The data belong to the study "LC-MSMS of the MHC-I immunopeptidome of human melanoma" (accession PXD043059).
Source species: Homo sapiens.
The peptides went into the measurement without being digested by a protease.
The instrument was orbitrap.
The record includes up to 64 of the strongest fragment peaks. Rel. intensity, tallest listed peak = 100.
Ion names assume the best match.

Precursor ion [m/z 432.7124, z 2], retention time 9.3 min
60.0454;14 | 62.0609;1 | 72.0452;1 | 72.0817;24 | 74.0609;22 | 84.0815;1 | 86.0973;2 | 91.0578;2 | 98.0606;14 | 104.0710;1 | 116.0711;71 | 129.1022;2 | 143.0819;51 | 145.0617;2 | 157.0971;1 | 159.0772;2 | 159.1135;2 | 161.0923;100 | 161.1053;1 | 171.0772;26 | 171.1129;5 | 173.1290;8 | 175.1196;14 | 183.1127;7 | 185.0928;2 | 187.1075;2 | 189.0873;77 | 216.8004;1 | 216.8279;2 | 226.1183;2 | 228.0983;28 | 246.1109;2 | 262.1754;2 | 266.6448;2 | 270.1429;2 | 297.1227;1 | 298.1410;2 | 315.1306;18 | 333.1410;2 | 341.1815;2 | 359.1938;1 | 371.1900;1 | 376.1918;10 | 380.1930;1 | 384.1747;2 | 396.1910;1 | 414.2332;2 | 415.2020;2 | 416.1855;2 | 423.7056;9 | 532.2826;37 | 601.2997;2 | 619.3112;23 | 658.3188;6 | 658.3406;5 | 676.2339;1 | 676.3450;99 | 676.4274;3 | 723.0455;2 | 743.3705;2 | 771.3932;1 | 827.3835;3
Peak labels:
m/z 175.1196: y1
m/z 376.1918: y3
m/z 532.2826: y5
m/z 266.6448: y5²⁺
m/z 619.3112: y6
m/z 676.3450: y7
m/z 189.0873: b2
m/z 246.1109: b3
m/z 333.1410: b4
m/z 415.2020: y4-H2O
m/z 416.1855: y4-NH3
m/z 601.2997: y6-H2O
m/z 658.3188: y7-H2O
m/z 380.1930: y8-H2O²⁺
m/z 171.0772: b2-H2O
m/z 228.0983: b3-H2O
m/z 315.1306: b4-H2O
m/z 60.0454: a1
m/z 161.0923: a2
m/z 423.7056: precursor-H2O²⁺
m/z 129.1022: internal-VG-CO
m/z 145.0617: internal-GS
m/z 157.0971: internal-VG
m/z 159.0772: internal-TG
m/z 159.1135: internal-SV-CO
m/z 187.1075: internal-SV
m/z 72.0817: imm. V
m/z 74.0609: imm. T
ID: STGSVGSNR [secure]
Mods: none; Elemental formula: C32H57N13O15; Calculated monoisotopic mass: 863.4097 Da; Mass error: +0.6 ppm; Share of listed intensity explained: 72%; Bonds covered: 5 of 8; Protein: Protein pelota homolog (PELO, Q9BRX2); Organism: Homo sapiens; Measured neutral mass: 863.410 Da; Residues whose order the peaks leave open: S1-T2, V5-G6, S7-N8